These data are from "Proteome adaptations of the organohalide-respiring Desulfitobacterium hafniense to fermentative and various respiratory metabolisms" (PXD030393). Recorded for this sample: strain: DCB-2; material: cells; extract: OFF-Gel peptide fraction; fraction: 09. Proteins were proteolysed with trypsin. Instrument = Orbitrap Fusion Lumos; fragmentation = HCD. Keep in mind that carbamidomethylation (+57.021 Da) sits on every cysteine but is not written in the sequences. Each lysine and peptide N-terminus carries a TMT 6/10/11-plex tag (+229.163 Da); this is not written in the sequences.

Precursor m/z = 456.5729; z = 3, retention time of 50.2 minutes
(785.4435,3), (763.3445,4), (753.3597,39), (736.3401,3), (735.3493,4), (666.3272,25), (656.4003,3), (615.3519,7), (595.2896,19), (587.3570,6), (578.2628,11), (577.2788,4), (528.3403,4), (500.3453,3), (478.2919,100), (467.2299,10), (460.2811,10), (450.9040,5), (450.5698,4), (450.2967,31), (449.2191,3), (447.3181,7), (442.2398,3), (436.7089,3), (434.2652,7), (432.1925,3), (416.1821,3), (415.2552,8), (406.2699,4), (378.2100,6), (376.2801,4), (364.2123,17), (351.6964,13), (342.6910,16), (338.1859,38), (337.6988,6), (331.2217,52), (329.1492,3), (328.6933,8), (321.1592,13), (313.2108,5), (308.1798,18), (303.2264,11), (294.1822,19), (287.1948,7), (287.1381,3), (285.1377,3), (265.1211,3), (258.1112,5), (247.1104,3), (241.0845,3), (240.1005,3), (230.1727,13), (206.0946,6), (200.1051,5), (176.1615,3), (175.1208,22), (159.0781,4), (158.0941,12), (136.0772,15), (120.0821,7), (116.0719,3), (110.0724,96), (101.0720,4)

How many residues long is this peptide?
A total of 9 residues.

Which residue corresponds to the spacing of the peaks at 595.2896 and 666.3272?
The distance between the peaks is 71.0376, which fits the residue mass of alanine (A), 71.0371.

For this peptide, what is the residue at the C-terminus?
Residue: arginine (R).

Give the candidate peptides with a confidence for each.
TFHSAQEYR
ID confidence: very high

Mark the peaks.
101.0720 -> Imm-Q; 110.0724 -> Imm-H; 120.0821 -> Imm-F; 136.0772 -> Imm-Y; 158.0941 -> y1-NH3; 159.0781 -> internal SA; 175.1208 -> y1; 200.1051 -> internal AQ; 230.1727 -> intact tag; 240.1005 -> internal QE-H2O; 258.1112 -> internal QE; 285.1377 -> internal FH; 287.1381 -> internal SAQ; 303.2264 -> a1; 308.1798 -> b3 2+; 321.1592 -> y2-NH3; 329.1492 -> internal AQE; 331.2217 -> b1; 338.1859 -> y2; 342.6910 -> b4-H2O 2+; 351.6964 -> b4 2+; 378.2100 -> b5-H2O 2+; 416.1821 -> internal SAQE; 436.7089 -> y7-H2O 2+; 442.2398 -> b6-H2O 2+; 449.2191 -> y3-H2O; 450.2967 -> a2; 450.5698 -> p-H2O 3+; 450.9040 -> p-H2O 3+ isotope; 460.2811 -> b2-H2O; 467.2299 -> y3; 478.2919 -> b2; 577.2788 -> y4-H2O; 578.2628 -> y4-NH3; 587.3570 -> a3; 595.2896 -> y4; 615.3519 -> b3; 666.3272 -> y5; 735.3493 -> y6-H2O; 736.3401 -> y6-NH3; 753.3597 -> y6

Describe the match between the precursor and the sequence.
We calculate m/z 456.5684, so the error is +9.9 ppm.

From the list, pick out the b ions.
b1, b2, b3 and b4.